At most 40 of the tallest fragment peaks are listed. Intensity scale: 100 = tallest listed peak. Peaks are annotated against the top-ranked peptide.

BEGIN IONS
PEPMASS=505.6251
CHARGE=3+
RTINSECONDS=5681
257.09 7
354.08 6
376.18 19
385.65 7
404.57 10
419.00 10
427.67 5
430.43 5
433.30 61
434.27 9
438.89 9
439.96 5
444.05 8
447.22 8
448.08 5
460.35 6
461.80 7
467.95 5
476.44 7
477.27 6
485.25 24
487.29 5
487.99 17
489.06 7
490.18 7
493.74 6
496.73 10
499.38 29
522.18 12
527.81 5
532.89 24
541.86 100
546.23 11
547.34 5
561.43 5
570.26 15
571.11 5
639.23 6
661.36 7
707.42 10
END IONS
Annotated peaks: 376.18 -> y(1) +K[+229.1629], 433.30 -> y(2) +G, 546.23 -> y(3) +L, 661.36 -> y(4) +D, 404.57 -> y(5) 2+ +F, 522.18 -> y(7) 2+ +FS, 707.42 -> b(4), 427.67 -> b(5) 2+ +F, 485.25 -> b(6) 2+ +D, 541.86 -> b(7) 2+ +L, 570.26 -> b(8) 2+ +G, 532.89 -> b(7)-H2O 2+, 434.27 -> y(2) iso1, 547.34 -> y(3) iso1
Peptide: DK[+229.1629]FSFDLGK[+229.1629]
Confidence in the match: probable
Alternative assignments: [+229.1629]-VQSYFDGIK[+229.1629] (outside chance)
More than one peptide fits the precursor and some of the fragments.
Chemical formula: C65[13C]8H113N13[15N]2O19
Calculated monoisotopic mass: 1513.8546 Da
Mass error: -0.8 ppm
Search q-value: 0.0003
From protein: Peptidyl-prolyl cis-trans isomerase FKBP4 (FKBP4, Q02790)
Taxon: Homo sapiens
Neutral mass: 1513.853 Da
Residues whose order the peaks leave open: D1-K2, F3-S4

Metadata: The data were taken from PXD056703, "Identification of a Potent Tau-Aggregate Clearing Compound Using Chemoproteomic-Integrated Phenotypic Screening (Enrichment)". The sample was sourced from Homo sapiens. The sample: strain: SH-SY5Y; material: cell lysate; extract: streptavidin enrichment of probe-labelled proteins. The protease used was trypsin. Instrument: Orbitrap Fusion Lumos (fragmentation by CID). Fragment masses are of low resolution, good to about 0.5 m/z.